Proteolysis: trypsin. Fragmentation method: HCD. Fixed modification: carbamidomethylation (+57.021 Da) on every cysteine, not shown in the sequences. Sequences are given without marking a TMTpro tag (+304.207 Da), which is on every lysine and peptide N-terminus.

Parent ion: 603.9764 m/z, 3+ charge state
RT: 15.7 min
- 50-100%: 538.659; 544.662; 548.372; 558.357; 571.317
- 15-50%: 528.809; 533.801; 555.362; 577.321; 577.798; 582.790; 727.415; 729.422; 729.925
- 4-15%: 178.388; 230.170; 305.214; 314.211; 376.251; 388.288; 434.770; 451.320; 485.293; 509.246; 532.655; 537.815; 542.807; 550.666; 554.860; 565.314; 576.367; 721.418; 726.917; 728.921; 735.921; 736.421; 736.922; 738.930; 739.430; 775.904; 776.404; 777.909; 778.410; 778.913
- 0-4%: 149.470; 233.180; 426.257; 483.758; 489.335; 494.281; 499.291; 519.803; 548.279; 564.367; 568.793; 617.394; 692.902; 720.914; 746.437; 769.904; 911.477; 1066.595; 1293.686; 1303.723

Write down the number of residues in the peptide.
10 residues in total.

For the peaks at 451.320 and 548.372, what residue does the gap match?
The separation is 97.052, consistent with proline (P) at residue mass 97.053.

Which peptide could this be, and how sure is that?
ALS(ph)PGRES(ph)PK
Probability correct: 0.99

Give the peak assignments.
- 451.32: y1
- 548.37: y2
- 577.80: y7^2
- 376.25: b1
- 489.34: b2
- 483.76: b6^2
- 548.28: b7^2
- 617.39: y3-H3PO4
- 746.44: y4-H3PO4
- 528.81: y7-H3PO4^2
- 568.79: y7-H2O^2
- 558.36: b3-H3PO4
- 434.77: b6-H3PO4^2
- 499.29: b7-H3PO4^2
- 582.79: b8-H3PO4^2
- 571.32: prec-H3PO4^3
- 305.21: cleaved tag